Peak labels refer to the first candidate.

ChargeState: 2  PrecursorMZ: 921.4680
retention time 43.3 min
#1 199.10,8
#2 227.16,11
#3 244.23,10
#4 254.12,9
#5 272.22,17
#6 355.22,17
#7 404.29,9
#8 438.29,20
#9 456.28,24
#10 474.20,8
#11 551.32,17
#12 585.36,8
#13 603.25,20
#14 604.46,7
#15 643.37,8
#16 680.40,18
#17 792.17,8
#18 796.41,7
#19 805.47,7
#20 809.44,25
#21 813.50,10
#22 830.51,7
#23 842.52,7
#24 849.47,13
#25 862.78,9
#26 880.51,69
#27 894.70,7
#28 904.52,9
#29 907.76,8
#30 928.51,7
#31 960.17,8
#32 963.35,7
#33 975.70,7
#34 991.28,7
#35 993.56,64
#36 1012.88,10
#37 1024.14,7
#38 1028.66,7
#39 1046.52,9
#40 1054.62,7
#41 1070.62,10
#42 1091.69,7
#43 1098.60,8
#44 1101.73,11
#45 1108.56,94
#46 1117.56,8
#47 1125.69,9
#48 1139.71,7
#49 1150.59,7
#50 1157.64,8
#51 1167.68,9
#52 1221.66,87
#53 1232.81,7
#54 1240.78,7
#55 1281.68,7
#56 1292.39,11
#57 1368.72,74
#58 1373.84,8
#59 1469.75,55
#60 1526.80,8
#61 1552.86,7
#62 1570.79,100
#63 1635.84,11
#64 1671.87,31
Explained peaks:
- 404.29: y4+
- 551.32: y5+
- 680.40: y6+
- 809.44: y7+
- 880.51: y8+
- 993.56: y9+
- 1108.56: y10+
- 1221.66: y11+
- 1368.72: y12+
- 1469.75: y13+
- 1570.79: y14+
- 1671.87: y15+
- 272.22: b2+
- 474.20: b4+
- 849.47: b7+
- 1091.69: y10-NH3+
- 1552.86: y14-H2O+
- 254.12: b2-H2O+
- 355.22: b3-H2O+
- 456.28: b4-H2O+
- 603.25: b5-H2O+
- 244.23: a2+
Best match: (cam)-LTTTFLDIAEEFGATR
Chance of being right: 80%
Neutral mass: 1840.921 Da

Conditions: Proteins were digested with trypsin. The instrument in this experiment was Orbitrap Fusion Lumos. Fragments were measured at unit resolution, so match them within 0.5 m/z.